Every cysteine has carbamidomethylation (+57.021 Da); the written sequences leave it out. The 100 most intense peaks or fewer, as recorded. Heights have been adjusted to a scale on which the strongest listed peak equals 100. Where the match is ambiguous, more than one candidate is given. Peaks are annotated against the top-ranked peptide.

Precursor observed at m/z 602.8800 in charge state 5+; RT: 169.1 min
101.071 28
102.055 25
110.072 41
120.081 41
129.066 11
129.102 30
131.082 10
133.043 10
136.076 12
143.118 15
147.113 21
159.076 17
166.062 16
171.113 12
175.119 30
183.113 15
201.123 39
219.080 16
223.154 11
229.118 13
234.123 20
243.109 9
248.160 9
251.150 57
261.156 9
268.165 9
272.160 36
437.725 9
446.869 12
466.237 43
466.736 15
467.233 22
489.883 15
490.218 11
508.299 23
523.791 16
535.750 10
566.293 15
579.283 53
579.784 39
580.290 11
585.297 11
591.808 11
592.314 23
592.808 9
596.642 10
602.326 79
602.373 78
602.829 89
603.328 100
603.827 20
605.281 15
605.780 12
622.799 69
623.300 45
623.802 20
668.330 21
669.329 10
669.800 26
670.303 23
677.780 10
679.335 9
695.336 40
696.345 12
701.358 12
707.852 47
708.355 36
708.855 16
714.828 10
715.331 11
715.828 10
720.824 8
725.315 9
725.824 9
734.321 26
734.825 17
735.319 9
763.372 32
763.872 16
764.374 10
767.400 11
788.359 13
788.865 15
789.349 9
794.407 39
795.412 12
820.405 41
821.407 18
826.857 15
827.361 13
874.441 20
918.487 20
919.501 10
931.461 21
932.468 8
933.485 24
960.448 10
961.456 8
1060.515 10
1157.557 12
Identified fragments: 101.071 (imm(Q)), 102.055 (imm(E)), 110.072 (imm(H)), 136.076 (imm(Y)), 143.118 (GL-CO internal), 171.113 (GL internal), 175.119 (y1), 183.113 (LS-H2O internal), 201.123 (LS internal), 223.154 (a2), 229.118 (VE internal), 251.150 (b2), 446.869 (b12(3+)), 466.237 (y7(2+)), 466.736 (y7(2+) iso1), 489.883 (b13(3+)), 490.218 (b13(3+) iso1), 566.293 (y4), 579.283 (y9(2+)), 579.784 (y9(2+) iso1), 580.290 (y9(2+) iso2), 605.281 (b11(2+)), 605.780 (b11(2+) iso1), 622.799 (y10(2+)), 623.300 (y10(2+) iso1), 623.802 (y10(2+) iso2), 669.800 (b12(2+)), 670.303 (b12(2+) iso1), 679.335 (y11(2+)), 695.336 (y5), 696.345 (y5 iso1), 707.852 (y12(2+)), 708.355 (y12(2+) iso1), 708.855 (y12(2+) iso2), 725.315 (b13-H2O(2+)), 734.321 (b13(2+)), 734.825 (b13(2+) iso1), 763.372 (y13-H2O(2+)), 763.872 (y13-H2O(2+) iso1), 764.374 (y13-H2O(2+) iso2), 794.407 (y6), 795.412 (y6 iso1), 931.461 (y7), 932.468 (y7 iso1), 1060.515 (y8), 1157.557 (y9)
Sequence: LHGQEQGHHGQEEQ[Deamidated]GLSPEHVEVYER
Reliability: 55%
Also possible: LHGQEQGHHGQEEQGLSPEHVEVYER with an M+1 precursor - 45%
Deamidation and a 13C precursor both add about 1 Da.
Source protein: Protamine-2 (PRM2, P04554); Position in protein: 21-46; Organism: Homo sapiens

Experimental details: Sample origin: Homo sapiens. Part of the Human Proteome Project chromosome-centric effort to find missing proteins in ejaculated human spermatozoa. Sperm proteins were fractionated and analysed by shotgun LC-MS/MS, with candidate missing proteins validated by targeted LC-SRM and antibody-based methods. Experimental condition: material: ejaculated spermatozoa. The data were collected using HCD fragmentation.